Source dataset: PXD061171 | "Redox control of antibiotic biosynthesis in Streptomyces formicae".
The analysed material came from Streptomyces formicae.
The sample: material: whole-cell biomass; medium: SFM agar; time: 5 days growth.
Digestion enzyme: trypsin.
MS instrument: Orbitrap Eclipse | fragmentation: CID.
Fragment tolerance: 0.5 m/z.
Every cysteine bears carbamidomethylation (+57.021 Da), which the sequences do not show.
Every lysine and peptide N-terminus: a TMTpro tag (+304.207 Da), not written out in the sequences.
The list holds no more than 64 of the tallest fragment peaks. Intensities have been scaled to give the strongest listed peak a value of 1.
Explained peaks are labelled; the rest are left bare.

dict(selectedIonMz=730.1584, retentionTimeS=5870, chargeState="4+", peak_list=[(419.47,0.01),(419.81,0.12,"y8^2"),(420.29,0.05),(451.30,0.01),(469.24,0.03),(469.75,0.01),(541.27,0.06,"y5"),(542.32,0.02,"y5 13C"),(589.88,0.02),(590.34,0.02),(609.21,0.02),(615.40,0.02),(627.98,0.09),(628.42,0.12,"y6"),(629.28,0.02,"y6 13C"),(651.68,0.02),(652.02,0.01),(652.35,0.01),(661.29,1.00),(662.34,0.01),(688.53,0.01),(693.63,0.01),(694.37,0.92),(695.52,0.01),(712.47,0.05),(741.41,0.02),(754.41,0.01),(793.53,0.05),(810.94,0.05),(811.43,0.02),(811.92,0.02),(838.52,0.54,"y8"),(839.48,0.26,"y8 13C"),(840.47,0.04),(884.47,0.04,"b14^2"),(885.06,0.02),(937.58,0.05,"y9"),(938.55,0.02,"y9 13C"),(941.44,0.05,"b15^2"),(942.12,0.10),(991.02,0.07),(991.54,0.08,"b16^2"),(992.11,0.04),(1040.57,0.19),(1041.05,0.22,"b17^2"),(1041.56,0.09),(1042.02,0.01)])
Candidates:
1) IAAEAIEAHAPELFNVVPLSPATPR: 0.90
Mods: only the fixed ones
Molecular formula: C127[13C]7H214N32[15N]2O38
Monoisotopic mass: 2916.6034 Da
Intensity explained: 34%
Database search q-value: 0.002
Taxon: Streptomyces formicae
Residues whose order the peaks leave open: I1-F14, P18-L19, P21-R25